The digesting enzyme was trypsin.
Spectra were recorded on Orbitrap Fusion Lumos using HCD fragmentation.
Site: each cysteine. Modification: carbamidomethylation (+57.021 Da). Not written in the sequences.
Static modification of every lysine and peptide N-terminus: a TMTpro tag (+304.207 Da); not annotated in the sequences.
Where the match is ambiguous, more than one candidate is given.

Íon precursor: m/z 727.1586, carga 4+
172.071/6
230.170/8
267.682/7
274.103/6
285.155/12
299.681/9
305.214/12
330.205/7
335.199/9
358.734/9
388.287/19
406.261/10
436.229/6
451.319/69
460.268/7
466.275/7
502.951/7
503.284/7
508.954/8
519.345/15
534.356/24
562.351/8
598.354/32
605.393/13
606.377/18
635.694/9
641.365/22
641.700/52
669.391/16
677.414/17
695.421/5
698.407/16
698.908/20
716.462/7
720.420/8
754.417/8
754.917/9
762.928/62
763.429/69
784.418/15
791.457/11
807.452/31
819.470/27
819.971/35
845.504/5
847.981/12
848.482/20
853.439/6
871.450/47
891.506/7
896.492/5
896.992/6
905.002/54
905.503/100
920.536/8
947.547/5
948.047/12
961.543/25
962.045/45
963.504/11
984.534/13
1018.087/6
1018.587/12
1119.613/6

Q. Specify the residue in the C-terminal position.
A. Lysine, symbol K.

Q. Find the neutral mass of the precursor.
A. By the relation M = (m/z − 1.00728) × 4, M is 2904.605 Da.

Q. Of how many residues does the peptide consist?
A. It contains 19 residues.

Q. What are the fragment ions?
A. 451.319 = y1 +K, 598.354 = y2 +M(ox), 299.681 = y2(2+), 669.391 = y3 +A, 335.199 = y3(2+), 784.418 = y4 +D, 871.450 = y5 +S, 436.229 = y5(2+), 984.534 = y6 +I, 406.261 = b1 +T, 519.345 = b2 +I, 606.377 = b3 +S, 677.414 = b4 +A, 791.457 = b5 +N, 848.482 = b6 +G, 963.504 = b7 +D, 698.407 = b8(2+) +K, 762.928 = b9(2+) +E, 819.470 = b10(2+) +I, 847.981 = b11(2+) +G, 905.002 = b12(2+) +N, 961.543 = b13(2+) +I, 1018.087 = b14(2+) +I, 534.356 = y2-64, 267.682 = y2-64(2+), 605.393 = y3-64, 720.420 = y4-64, 807.452 = y5-64, 853.439 = y5-18, 920.536 = y6-64, 754.417 = b9-17(2+), 896.492 = b12-17(2+), 172.071 = int NG, 274.103 = int SDA, 285.155 = int IGN, 562.351 = int KE, 305.214 = intact tag, 698.908 = b8(2+) isotope, 754.917 = b9-17(2+) isotope, 763.429 = b9(2+) isotope, 819.971 = b10(2+) isotope, 896.992 = b12-17(2+) isotope, 905.503 = b12(2+) isotope, 962.045 = b13(2+) isotope, 1018.587 = b14(2+) isotope

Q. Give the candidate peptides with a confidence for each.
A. TISANGDKEIGNIISDAM(ox)K (99%)

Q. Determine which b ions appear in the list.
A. b1, b2, b3, b4, b5, b6, b7, b8, b9, b10, b11, b12, b13 and b14.

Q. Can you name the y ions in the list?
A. y1, y2, y3, y4, y5 and y6.